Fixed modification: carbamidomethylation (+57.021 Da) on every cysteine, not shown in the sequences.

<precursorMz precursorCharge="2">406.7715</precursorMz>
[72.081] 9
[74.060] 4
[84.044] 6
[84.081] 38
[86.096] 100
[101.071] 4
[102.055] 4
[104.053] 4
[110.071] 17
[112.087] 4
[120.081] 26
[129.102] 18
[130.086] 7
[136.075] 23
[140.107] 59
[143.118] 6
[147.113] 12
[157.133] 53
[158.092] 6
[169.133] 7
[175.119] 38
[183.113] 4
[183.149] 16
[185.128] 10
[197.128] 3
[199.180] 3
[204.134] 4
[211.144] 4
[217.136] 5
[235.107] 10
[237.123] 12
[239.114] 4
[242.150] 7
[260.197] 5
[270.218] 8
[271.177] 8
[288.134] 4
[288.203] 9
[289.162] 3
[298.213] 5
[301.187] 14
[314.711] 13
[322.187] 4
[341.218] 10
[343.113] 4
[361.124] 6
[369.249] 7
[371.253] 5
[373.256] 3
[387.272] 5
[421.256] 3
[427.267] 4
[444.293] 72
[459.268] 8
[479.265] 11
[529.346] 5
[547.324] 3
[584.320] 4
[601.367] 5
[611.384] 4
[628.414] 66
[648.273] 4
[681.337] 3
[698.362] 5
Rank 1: ALK[+56.0262]GVLR
Estimated confidence: probable, 90%
Molecular formula: C37H69N11O9 | Calculated mass: 811.5280 Da | Error: +0.6 ppm | Backbone bonds with an ion: 6 of 6 | Protein's organism: Homo sapiens | Order not shown by the fragments: none
Fragment matches: y1 = 175.12, y2 = 288.20, y3 = 387.27, y4 = 444.29, y5 = 628.41, y5²⁺ = 314.71, y6²⁺ = 371.25, b2 = 185.13, b3 = 369.25, y1-NH3 = 158.09, y2-NH3 = 271.18, y4-NH3 = 427.27, y5-NH3 = 611.38, a2 = 157.13, K[+56.0262]G internal = 242.15, LK[+56.0262]-CO internal = 270.22, LK[+56.0262] internal = 298.21, K[+56.0262]GV internal = 341.22, immonium V = 72.08, immonium L/I = 86.10, immonium R-NH3 = 112.09

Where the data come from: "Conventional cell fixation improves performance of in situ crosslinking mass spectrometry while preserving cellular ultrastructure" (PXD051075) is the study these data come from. The study covers Escherichia coli and Homo sapiens. Sample details: strain: A549; material: cells; treatment: 4% formaldehyde fixation; dose: 1 mM labeling reagent; time: 30 min labeling; medium: Ham's F-12K with 10% FBS. Proteins were subjected to digestion with trypsin. Fragmentation was carried out by HCD, with Orbitrap Eclipse as the instrument.